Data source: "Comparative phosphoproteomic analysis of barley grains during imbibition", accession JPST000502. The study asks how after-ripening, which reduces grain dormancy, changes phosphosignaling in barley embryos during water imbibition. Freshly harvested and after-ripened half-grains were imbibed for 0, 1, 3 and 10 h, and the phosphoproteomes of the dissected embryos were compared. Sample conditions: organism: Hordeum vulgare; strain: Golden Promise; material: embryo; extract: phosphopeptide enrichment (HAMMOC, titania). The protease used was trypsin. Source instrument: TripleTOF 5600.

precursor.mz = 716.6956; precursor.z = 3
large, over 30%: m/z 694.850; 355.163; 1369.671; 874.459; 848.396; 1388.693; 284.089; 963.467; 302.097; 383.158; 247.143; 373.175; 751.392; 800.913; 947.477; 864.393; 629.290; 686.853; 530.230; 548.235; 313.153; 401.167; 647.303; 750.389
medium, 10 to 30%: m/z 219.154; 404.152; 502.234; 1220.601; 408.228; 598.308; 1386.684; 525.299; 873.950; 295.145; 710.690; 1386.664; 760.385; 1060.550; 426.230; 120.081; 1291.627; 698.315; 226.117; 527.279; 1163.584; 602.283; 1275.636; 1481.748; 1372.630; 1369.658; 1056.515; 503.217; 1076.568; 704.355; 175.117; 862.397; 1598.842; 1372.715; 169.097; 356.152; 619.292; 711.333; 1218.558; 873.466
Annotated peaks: -
First choice: no peptide assigned
Neutral mass: 2147.065 Da